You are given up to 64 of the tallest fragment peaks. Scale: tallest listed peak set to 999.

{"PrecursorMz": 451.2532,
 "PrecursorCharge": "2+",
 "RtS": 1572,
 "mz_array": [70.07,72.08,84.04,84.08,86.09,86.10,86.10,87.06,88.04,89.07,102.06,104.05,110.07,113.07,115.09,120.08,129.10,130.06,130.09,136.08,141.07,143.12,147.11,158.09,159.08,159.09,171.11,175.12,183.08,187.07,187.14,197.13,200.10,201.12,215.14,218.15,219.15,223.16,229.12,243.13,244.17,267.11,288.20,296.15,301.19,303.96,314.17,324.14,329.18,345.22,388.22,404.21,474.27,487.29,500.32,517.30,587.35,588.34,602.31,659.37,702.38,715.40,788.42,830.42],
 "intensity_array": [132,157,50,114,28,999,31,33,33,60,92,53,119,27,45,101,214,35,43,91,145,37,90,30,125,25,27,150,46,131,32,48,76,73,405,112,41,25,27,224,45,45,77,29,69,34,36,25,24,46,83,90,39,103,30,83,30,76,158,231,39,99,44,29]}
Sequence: LEAALGEAK
Confidence in the match: 0.99
Modified residues: none
Mass error: +0.2 ppm
Protein match: Prelamin-A/C (Lmna, P48678)
Neutral mass: 900.492 Da
Identified fragments:
84.04 imm. E-H2O
84.08 imm. K-NH3
86.10 imm. L/I
102.06 imm. E
129.10 y1-H2O
130.09 y1-NH3
143.12 int(LG-CO)
147.11 y1
159.08 int(GE-CO)
171.11 int(LG)
187.07 int(GE)
201.12 y2-NH3
215.14 a2
218.15 y2
243.13 b2
314.17 b3
329.18 y3-H2O
404.21 y4
517.30 y5
588.34 y6
659.37 y7
788.42 y8

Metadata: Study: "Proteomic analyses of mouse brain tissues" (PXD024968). Sample from Mus musculus. Peptides were produced with trypsin as the protease. The measurements used Q Exactive HF as the mass spectrometer and HCD for fragmentation.